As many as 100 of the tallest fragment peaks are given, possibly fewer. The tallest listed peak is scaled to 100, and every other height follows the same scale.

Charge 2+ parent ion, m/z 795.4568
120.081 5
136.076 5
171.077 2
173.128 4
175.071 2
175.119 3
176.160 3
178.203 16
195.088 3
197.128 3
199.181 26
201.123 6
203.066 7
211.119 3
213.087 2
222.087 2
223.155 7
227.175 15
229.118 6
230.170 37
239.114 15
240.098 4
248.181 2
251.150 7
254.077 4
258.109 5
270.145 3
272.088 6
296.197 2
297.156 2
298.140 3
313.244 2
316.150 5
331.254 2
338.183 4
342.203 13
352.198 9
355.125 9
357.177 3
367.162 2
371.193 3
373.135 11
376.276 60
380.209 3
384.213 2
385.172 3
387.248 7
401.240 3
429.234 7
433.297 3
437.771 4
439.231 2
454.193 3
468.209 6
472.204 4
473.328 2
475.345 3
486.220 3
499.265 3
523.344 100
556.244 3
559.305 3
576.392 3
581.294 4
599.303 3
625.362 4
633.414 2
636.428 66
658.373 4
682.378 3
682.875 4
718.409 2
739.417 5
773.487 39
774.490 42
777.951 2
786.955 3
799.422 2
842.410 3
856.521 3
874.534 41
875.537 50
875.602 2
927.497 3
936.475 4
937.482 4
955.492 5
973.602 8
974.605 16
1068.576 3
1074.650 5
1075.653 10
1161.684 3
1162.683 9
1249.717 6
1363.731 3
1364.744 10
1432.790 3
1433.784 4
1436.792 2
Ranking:
- LLDSSTVTHLFK(+229.16) (prob. 99%)
Calculated monoisotopic mass: 1588.9027 Da
Backbone bonds with an ion: 10 of 11
Source protein: Proteasome subunit alpha type-6 (Psma6, Q9QUM9)
Location: 60-71
Protein's organism: Mus musculus
Fragment annotation: 120.081 [imm F] | 173.128 [int TV-CO] | 175.071 [int SS] | 199.181 [a(2)] | 201.123 [int TV] | 203.066 [int DS] | 211.119 [int TH-CO] | 223.155 [int HL-CO] | 227.175 [b(2)] | 229.118 [int LD] | 230.170 [whole tag] | 239.114 [int TH] | 251.150 [int HL] | 298.140 [int LDS-H2O] | 316.150 [int LDS] | 338.183 [int VTH] | 342.203 [b(3)] | 352.198 [int THL] | 376.276 [y(1)] | 401.240 [a(4)] | 429.234 [b(4)] | 439.231 [int TVTH] | 499.265 [int THLF] | 523.344 [y(2)] | 599.303 [b(6)-H2O] | 636.428 [y(3)] | 682.378 [y(10)(2+)] | 682.875 [y(10)(2+) iso1] | 773.487 [y(4)] | 799.422 [b(8)-H2O] | 856.521 [y(5)-H2O] | 874.534 [y(5)] | 936.475 [b(9)-H2O] | 937.482 [b(9)-H2O iso1] | 973.602 [y(6)] | 1074.650 [y(7)] | 1161.684 [y(8)] | 1363.731 [y(10)]

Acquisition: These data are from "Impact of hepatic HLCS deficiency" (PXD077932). Biological source: Mus musculus. Sample details: run type: fraction series; material: liver; genotype: Hlcs floxed; time: 24 h fasted; tmt mix: eGFP-injected control and iCre-injected Hlcs liver knockout; fraction: 8. The proteins underwent trypsin digestion. How were the spectra acquired? On Orbitrap Fusion Lumos, using HCD.